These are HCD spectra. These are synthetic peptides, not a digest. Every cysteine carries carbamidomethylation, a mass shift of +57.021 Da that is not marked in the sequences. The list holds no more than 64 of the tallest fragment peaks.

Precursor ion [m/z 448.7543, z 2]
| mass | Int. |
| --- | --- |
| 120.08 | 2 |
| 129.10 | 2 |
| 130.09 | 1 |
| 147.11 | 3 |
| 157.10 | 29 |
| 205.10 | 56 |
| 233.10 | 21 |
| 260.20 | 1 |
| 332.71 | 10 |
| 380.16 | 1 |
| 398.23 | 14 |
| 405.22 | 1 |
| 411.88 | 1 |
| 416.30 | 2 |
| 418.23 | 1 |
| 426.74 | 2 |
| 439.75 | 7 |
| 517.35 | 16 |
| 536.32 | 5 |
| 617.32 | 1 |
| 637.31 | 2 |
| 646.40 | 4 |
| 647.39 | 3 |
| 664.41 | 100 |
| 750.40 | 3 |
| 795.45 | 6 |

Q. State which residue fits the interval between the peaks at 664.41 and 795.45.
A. Spacing 131.04 -> methionine (M), residue mass 131.04.

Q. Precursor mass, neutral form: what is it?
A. Evaluating 2 × (m/z − 1.00728) gives 895.494 Da.

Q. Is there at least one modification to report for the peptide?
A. None.

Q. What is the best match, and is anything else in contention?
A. TMFTRLK
How sure: high, 99%

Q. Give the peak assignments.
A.
y1+ +K 147.11
y2+ +L 260.20
y3+ +R 416.30
y4+ +T 517.35
y5+ +F 664.41
y5++ 332.71
y6+ +M 795.45
y6++ 398.23
b2+ +TM 233.10
b3+ +F 380.16
b5+ +TR 637.31
b6+ +L 750.40
y1-H2O+ 129.10
y1-NH3+ 130.09
y5-H2O+ 646.40
y5-NH3+ 647.39
a2+ 205.10
prec-H2O++ 439.75
internal FTR 405.22
imm. F 120.08